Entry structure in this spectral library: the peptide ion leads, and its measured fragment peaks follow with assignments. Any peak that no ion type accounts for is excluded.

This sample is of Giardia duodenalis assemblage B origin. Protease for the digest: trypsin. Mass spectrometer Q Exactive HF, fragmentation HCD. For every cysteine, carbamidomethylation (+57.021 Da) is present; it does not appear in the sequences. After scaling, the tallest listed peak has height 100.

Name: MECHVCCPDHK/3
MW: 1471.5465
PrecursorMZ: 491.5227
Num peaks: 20
102.06 20 immonium E
104.05 55 immonium M
110.07 78 immonium H
129.10 100 y1-H2O
130.09 30 y1-NH3
133.04 15 immonium C(cam)
147.11 58 y1
233.10 16 a2
261.09 8 b2
266.16 17 y2-H2O
284.17 37 y2
409.13 11 internal ECH-H2O
427.14 11 internal ECH
496.25 18 y4
526.20 8 internal ECHV
526.72 12 y8 2+
606.74 11 y9 2+
662.25 15 y10-H2O 2+
816.31 14 y6
915.38 12 y7
Chance of being right: 99%

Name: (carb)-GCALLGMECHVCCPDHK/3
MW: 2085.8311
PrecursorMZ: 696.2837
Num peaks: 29
147.11 6 y1
185.13 3 internal AL
204.08 4 internal CA-CO
232.08 4 internal CA
233.07 4 a2
261.06 36 b2
266.16 16 y2-H2O
284.17 40 y2
332.10 100 b3
445.19 32 b4
478.24 6 y4-H2O
496.25 11 y4
526.72 4 y8 2+
606.74 6 y9 2+
662.26 4 y10-H2O 2+
671.26 6 y10 2+
736.78 6 y11 2+
756.29 13 y12-H2O 2+
765.29 52 y12 2+
812.82 10 y13-H2O 2+
816.31 19 y6
821.83 39 y13 2+
878.37 17 y14 2+
913.89 8 y15 2+
915.37 13 y7
1052.43 9 y8
1212.47 6 y9
1341.52 4 y10
1472.56 4 y11
Chance of being right: 90%

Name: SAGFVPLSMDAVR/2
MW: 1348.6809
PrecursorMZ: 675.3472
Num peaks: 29
104.05 2 immonium M
120.08 28 immonium F
131.08 5 a2
159.08 8 b2
175.12 9 y1
177.10 7 internal GF-CO
183.15 4 internal PL-CO
201.12 2 internal LS
205.10 7 internal GF
211.14 3 internal PL
216.10 19 b3
276.14 2 internal AGF
304.16 3 internal GFV
335.17 29 a4
345.16 7 b4-H2O
345.22 7 y3
363.17 21 b4
434.24 7 a5
444.22 3 b5-H2O
444.73 10 y8 2+
462.23 4 b5
544.25 2 internal PLSMD
591.30 2 y5
678.32 9 y6
791.41 4 y7
871.44 3 y8-NH3
888.46 100 y8
987.53 11 y9
1191.61 2 y11
Chance of being right: 99%